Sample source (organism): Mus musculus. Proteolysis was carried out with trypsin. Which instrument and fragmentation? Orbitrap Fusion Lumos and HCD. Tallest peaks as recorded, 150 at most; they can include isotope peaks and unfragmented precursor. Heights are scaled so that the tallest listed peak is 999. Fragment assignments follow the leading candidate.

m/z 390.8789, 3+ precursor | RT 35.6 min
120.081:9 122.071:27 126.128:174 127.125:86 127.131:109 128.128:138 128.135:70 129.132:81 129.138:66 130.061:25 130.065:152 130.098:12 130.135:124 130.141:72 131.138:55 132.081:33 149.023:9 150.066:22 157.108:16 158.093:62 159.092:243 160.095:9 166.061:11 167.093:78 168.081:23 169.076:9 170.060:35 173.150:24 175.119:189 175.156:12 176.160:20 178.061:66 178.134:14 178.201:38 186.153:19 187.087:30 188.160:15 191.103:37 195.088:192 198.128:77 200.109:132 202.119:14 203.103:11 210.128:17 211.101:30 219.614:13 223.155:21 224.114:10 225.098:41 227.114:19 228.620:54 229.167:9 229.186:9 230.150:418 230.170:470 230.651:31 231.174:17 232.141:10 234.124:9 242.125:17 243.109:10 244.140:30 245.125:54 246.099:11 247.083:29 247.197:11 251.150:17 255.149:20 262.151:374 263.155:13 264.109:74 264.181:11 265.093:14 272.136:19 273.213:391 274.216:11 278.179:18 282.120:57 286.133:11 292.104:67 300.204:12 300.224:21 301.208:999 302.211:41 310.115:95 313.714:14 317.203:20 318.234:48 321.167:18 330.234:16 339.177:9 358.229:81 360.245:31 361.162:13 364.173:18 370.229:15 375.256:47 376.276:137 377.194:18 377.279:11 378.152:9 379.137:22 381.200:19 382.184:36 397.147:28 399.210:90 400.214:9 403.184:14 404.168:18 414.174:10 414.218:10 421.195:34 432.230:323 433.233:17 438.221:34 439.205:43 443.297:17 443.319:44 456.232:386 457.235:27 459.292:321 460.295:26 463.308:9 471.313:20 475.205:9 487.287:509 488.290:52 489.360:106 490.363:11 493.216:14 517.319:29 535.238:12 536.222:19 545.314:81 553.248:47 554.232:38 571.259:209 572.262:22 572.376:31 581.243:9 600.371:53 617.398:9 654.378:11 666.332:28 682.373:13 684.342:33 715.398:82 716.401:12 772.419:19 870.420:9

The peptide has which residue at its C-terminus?
It is arginine (R).

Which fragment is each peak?
y1 at 175.119; y2 at 262.151; y3 at 399.210; y3²⁺ at 200.109; y4 at 456.232; y4²⁺ at 228.620; y5 at 571.259; y5²⁺ at 286.133; y6 at 684.342; y7 at 870.420; b1 at 301.208; b2 at 487.287; b3 at 600.371; b4 at 715.398; b5 at 772.419; y1-H2O at 157.108; y1-NH3 at 158.093; y2-H2O at 244.140; y2-NH3 at 245.125; y3-H2O at 381.200; y3-NH3 at 382.184; y3-H2O²⁺ at 191.103; y4-H2O at 438.221; y4-NH3 at 439.205; y4-H2O²⁺ at 219.614; y5-H2O at 553.248; y5-NH3 at 554.232; y6-H2O at 666.332; a1 at 273.213; a2 at 459.292; a3 at 572.376; internal-GH-CO at 167.093; internal-GH at 195.088; internal-HS at 225.098; internal-GHS-H2O at 264.109; internal-GHS at 282.120; internal-DGH at 310.115; internal-DGHS at 397.147; imm W at 159.092; tag ion at 230.170; tag reporter at 126.128; tag reporter at 127.125; tag reporter at 127.131; tag reporter at 128.128; tag reporter at 128.135; tag reporter at 129.132; tag reporter at 129.138; tag reporter at 130.135; tag reporter at 130.141; tag reporter at 131.138; imm W isotope at 160.095; tag ion isotope at 231.174; y2 isotope at 263.155; a1 isotope at 274.216; b1 isotope at 302.211; y3 isotope at 400.214; y4 isotope at 457.235; a2 isotope at 460.295; b2 isotope at 488.290; y5 isotope at 572.262; b4 isotope at 716.401

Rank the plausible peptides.
[+229.1629]-AWLDGHSR
P(correct): 99%
Also possible: n/a

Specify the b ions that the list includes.
b1, b2, b3, b4 and b5.